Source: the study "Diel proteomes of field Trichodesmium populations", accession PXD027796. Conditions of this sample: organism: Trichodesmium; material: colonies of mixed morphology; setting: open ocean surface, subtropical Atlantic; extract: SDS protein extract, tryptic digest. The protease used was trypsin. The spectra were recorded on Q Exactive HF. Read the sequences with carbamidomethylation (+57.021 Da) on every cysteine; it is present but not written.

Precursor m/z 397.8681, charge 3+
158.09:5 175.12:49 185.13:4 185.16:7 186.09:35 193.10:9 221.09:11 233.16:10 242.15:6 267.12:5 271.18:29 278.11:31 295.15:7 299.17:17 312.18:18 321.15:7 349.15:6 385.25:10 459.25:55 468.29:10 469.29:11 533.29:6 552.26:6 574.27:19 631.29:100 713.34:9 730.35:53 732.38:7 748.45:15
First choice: YGGALVGDFHR
Probability: 99%
Runners-up: none close
Chemical formula: C54H78N16O15
Precursor error: -0.7 ppm
Cleavages seen: 9 of 10
Measured neutral mass: 1190.582 Da
Residues the ladder does not order: Y1-G2
Peak identities:
158.09 5 y1-NH3
175.12 49 y1
185.13 4 int(AL)
185.16 7 none
186.09 35 int(GGA)
193.10 9 a2
221.09 11 b2
233.16 10 none
242.15 6 int(GAL)
267.12 5 none
271.18 29 none
278.11 31 b3
295.15 7 y2-NH3
299.17 17 int(GGAL)
312.18 18 y2
321.15 7 a4
349.15 6 b4
385.25 10 none
459.25 55 y3
468.29 10 none
469.29 11 none
533.29 6 none
552.26 6 none
574.27 19 y4
631.29 100 y5
713.34 9 y6-NH3
730.35 53 y6
732.38 7 none
748.45 15 none